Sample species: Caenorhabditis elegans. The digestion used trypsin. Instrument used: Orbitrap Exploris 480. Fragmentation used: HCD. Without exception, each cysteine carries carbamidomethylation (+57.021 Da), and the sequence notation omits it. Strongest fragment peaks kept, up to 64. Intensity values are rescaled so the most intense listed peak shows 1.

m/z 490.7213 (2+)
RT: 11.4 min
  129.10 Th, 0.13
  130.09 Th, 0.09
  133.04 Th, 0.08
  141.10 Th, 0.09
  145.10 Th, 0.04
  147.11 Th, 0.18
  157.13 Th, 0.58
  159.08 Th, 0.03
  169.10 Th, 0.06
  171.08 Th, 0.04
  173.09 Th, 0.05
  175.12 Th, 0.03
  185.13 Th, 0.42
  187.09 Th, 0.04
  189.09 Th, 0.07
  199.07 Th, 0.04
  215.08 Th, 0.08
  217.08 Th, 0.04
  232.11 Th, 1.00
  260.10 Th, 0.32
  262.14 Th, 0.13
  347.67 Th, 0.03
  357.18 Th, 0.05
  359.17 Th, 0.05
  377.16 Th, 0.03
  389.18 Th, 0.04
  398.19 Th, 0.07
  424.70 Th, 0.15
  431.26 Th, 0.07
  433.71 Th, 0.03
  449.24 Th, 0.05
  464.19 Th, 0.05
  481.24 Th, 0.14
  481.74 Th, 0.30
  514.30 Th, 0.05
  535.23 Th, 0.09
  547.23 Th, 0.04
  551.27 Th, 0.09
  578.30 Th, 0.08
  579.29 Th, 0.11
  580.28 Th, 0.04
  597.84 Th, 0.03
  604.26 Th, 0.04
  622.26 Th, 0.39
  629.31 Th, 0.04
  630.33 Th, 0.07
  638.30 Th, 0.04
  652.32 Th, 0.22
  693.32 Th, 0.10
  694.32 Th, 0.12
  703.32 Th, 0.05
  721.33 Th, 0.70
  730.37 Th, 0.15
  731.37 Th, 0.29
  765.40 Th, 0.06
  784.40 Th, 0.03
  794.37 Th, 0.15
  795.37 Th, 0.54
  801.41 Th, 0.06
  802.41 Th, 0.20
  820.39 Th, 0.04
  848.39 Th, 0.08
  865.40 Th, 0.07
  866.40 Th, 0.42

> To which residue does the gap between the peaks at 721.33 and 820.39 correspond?
gap=99.06; residue=valine (V); residue mass=99.07

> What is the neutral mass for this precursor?
979.428 Da, i.e. (m/z − 1.00728) × 2.

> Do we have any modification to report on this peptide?
No, nothing to report.

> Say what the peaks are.
- y1 +K, 147.11
- y2 +D, 262.14
- y3 +D, 377.16
- y5 +AS, 535.23
- y6 +S, 622.26
- y7 +V, 721.33
- y8 +V, 820.39
- b2 +CV, 260.10
- b3 +V, 359.17
- y1-H2O, 129.10
- y1-NH3, 130.09
- y7-H2O, 703.32
- a1, 133.04
- a2, 232.11

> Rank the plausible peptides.
CVVSASDDK
Match probability: 0.99
Runners-up: n/a